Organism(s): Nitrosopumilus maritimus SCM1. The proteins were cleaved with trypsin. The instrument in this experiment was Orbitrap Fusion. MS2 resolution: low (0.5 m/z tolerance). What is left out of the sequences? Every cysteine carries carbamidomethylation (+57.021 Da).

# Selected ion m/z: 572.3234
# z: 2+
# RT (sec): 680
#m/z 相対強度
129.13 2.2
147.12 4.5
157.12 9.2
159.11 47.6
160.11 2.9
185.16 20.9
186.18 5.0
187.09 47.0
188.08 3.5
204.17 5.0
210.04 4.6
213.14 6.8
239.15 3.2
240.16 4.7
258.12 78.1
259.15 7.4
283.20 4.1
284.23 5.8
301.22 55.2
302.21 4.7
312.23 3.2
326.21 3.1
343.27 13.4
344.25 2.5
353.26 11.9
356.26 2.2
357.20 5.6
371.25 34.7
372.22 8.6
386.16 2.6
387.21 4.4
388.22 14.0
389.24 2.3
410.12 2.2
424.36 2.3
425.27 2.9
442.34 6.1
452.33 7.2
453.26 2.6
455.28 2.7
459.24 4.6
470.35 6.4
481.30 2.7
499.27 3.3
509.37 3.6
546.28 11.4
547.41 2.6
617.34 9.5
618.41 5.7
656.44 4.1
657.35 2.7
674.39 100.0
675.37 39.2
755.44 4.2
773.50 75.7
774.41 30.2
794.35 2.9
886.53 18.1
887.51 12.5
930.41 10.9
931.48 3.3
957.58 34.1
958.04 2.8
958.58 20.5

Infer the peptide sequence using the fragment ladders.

The precursor sits at m/z 572.3234 with charge 2+, so the neutral mass is 1142.632 Da.

y series, C-terminal end first, starting from the mass of water plus a proton (19.018):
y1 147.12: +128.10 = K/Q
y2 204.17: +57.05 = G
y3 301.22: +97.05 = P
y4 388.22: +87.00 = S
y5 459.24: +71.02 = A
y6 546.28: +87.04 = S
y7 617.34: +71.06 = A
y8 674.39: +57.05 = G
y9 773.50: +99.11 = V
y10 886.53: +113.03 = L/I
y11 957.58: +71.05 = A
Remaining mass between the last y ion and MH+: 186.06 = a gap that fits W, or A + D, or E + G, or S + V (order open)

b-ion ladder, read starting at the N-terminus, from a single proton (1.007):
b(n) 187.09: +186.08 = a gap that fits W, or A + D, or E + G, or S + V (order open)
b(n) 258.12: +71.03 = A
b(n) 371.25: +113.13 = L/I
b(n) 470.35: +99.10 = V

So far the sequence reads [gap 186.08]ALVGASASPG(K/Q), with masses in place of the unread parts. L stands for leucine or isoleucine, which have the same mass.

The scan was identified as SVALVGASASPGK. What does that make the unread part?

SV weighs 186.100, for the gap of 186.08.
Its calculated mass is 1142.630 Da, and the precursor gives 1142.632.

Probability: 0.99
Fragment annotation:
674.39: y(8)
258.12: b(3)
773.50: y(9)
301.22: y(3)
159.11: a(2)
187.09: b(2)
675.37: y(8) isotope
371.25: b(4)
957.58: y(11)
774.41: y(9) isotope
886.53: y(10)
388.22: y(4)
343.27: a(4)
887.51: y(10) isotope
353.26: b(4)-H2O
546.28: y(6)
617.34: y(7)
372.22: b(4) isotope
452.33: b(5)-H2O
470.35: b(5)
284.23: y(3)-NH3
204.17: y(2)
240.16: b(3)-H2O
459.24: y(5)
147.12: y(1)
387.21: y(9) 2+
755.44: y(9)-H2O
283.20: y(3)-H2O
656.44: y(8)-H2O
509.37: b(6)-H2O
547.41: y(6) isotope
389.24: y(4) isotope
129.13: y(1)-H2O